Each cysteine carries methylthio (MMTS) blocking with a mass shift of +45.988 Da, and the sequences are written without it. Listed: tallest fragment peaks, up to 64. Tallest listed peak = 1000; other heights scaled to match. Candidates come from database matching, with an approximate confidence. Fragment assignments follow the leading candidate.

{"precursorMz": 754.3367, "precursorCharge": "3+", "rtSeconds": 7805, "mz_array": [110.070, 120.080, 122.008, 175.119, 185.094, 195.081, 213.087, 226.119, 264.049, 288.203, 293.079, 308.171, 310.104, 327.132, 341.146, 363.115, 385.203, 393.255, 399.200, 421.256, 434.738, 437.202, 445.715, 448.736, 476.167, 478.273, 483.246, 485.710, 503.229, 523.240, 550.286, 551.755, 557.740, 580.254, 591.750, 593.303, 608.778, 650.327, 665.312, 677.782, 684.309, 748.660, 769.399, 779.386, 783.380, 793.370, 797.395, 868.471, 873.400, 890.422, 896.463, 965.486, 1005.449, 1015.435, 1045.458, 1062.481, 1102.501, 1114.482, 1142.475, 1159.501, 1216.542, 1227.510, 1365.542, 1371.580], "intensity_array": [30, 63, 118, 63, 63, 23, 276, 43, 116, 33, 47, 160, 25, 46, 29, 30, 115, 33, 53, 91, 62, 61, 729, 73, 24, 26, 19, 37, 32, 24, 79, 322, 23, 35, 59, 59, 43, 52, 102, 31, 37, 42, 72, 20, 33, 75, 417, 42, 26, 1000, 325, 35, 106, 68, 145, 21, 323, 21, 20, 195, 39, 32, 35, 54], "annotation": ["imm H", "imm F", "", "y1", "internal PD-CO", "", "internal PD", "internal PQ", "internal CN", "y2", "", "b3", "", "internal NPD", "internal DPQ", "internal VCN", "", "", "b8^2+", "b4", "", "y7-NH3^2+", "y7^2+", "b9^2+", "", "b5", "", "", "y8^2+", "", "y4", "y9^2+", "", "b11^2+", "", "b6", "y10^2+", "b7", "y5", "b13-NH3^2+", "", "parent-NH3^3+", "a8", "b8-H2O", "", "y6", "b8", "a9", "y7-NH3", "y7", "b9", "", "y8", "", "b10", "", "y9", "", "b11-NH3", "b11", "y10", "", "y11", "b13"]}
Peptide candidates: {"IGHIGDGFVCNPDPQDCIIR": "99%"}
Modified residues: only the fixed ones
Formula: C95H149N27O29S4
Share of listed intensity explained: 87%
Backbone bonds with an ion: 16 of 19
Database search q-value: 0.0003
Measured neutral mass: 2259.988 Da
Residues whose order the peaks leave open: I1-H3, C17-I18

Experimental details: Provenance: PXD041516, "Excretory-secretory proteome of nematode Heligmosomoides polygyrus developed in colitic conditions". Species of origin: Heligmosomoides polygyrus bakeri. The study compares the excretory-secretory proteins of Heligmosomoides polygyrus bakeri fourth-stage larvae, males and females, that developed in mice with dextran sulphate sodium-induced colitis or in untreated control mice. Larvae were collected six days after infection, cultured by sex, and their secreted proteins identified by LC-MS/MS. Recorded for this sample: material: excretory-secretory products; time: L4 stage (6 days post infection). enzyme=trypsin. Measurements were performed with LTQ Orbitrap Elite as the instrument.